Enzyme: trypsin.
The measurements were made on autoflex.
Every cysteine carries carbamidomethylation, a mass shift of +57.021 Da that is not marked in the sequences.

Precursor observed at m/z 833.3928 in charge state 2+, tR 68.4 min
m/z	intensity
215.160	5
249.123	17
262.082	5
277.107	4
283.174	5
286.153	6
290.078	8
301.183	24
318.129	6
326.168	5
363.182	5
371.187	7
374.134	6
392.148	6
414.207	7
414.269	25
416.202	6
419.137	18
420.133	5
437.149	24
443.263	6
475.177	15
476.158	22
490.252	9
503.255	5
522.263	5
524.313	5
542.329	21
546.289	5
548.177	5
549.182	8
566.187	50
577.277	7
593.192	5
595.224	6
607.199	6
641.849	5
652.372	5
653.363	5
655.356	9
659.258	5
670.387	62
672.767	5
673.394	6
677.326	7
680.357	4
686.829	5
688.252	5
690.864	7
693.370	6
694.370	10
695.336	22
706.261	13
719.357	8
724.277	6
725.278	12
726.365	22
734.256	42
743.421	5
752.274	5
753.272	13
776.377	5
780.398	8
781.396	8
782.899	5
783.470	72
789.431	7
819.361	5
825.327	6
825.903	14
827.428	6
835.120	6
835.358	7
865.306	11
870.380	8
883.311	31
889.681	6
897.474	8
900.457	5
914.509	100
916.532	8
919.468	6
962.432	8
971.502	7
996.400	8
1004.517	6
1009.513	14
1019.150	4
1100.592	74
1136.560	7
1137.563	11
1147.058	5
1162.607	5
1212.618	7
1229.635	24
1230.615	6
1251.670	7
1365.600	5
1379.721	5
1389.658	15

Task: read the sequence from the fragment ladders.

The neutral mass is 1664.771 Da for the 2+ precursor at m/z 833.3928.

Reading from the C-terminal end, the y series starts at water plus a proton (19.018):
y ion 301.183: +282.165 = a stretch that the mass alone does not identify
y ion 414.269: +113.086 = L/I
y ion 542.329: +128.060 = Q
y ion 670.387: +128.058 = Q
y ion 783.470: +113.083 = L/I
y ion 914.509: +131.039 = M
y ion 1100.592: +186.083 = W
y ion 1229.635: +129.043 = E
y ion 1389.658: +160.023 = C(+57.02)
Last y ion to MH+: 276.12 = perhaps E + F (order unknown)

b series, N-terminal residue first, counted from a proton (1.007):
b ion 437.149: +436.142 = a stretch that the mass alone does not identify
b ion 566.187: +129.038 = E
b ion 752.274: +186.087 = W
b ion 883.311: +131.037 = M
b ion 996.400: +113.089 = L/I
b ion 1365.600: +369.200 = a stretch that the mass alone does not identify
How far from the last b ion to MH+ minus water? 282.17 = a stretch that the mass alone does not identify

Partial sequence: <276.12>CEWMLQQL<282.165>. Leu and Ile weigh the same, so both are written L.

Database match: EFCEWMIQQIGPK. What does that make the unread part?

- EF: calculated 276.111, observed 276.12
- GPK: calculated 282.169, observed 282.165
Its calculated mass is 1664.769 Da, and the precursor gives 1664.771.

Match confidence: 99%
Ion assignments: 249.123 (a(2)) | 283.174 (y(3)-H2O) | 290.078 (int(CE)) | 301.183 (y(3)) | 318.129 (int(WM)) | 414.269 (y(4)) | 419.137 (b(3)-H2O) | 437.149 (b(3)) | 476.158 (int(CEW)) | 542.329 (y(5)) | 548.177 (b(4)-H2O) | 566.187 (b(4)) | 607.199 (int(CEWM)) | 653.363 (y(6)-NH3) | 670.387 (y(6)) | 686.829 (y(11)-NH3 2+) | 695.336 (y(11) 2+) | 724.277 (a(5)) | 734.256 (b(5)-H2O) | 752.274 (b(5)) | 783.470 (y(7)) | 865.306 (b(6)-H2O) | 883.311 (b(6)) | 897.474 (y(8)-NH3) | 914.509 (y(8)) | 996.400 (b(7)) | 1100.592 (y(9)) | 1212.618 (y(10)-NH3) | 1229.635 (y(10)) | 1365.600 (b(10)) | 1389.658 (y(11))